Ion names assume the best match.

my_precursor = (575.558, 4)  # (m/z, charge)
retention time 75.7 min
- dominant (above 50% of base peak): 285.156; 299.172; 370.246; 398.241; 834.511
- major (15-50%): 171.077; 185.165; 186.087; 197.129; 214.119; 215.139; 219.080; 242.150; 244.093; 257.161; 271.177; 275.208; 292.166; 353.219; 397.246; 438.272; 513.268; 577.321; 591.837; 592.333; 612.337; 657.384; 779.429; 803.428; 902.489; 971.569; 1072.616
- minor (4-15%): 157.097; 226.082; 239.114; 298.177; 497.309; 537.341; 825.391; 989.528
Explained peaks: b2 (157.10), internal-GGA (186.09), b3 (214.12), internal-NE-H2O (226.08), internal-TH (239.11), internal-IQ (242.15), internal-NE (244.09), a4 (257.16), y2 (275.21), b4 (285.16), internal-YK (292.17), internal-PTV (298.18), internal-GGAL (299.17), a5 (370.25), internal-PTVV (397.25), b5 (398.24), y3 (438.27), b6 (497.31), y4 (537.34), y10-H2O^2 (591.84), y10-NH3^2 (592.33), b7 (612.34), y11^2 (657.38), y7 (834.51), y8 (971.57), y9 (1072.62)
Leading candidate: VGGALVDMNEIQTHPTVVYKK
Est. probability: 99%
Molecular formula: C102H167N27O31S
Theoretical neutral mass: 2298.2042 Da
Bonds covered: 13 of 20
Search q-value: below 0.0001
Source protein: Urocanate reductase (HMPREF0397_1462, D5RE27)
Species: Fusobacterium nucleatum
Neutral mass: 2298.203 Da
Residues whose order the peaks leave open: V1-G2, M8-E10, I11-Q12, P15-V17

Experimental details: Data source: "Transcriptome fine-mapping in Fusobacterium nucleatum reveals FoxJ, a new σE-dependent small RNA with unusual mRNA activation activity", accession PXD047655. Source species: Fusobacterium nucleatum subsp. nucleatum ATCC 23726. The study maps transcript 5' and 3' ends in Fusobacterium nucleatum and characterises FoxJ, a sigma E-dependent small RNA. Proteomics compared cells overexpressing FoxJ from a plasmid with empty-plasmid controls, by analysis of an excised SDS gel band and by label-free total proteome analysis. The sample: strain: ATCC 23726; material: cells; genome: NZ_CP028109.1. The sample was digested using trypsin. Note that the data were acquired on Orbitrap Fusion with HCD fragmentation.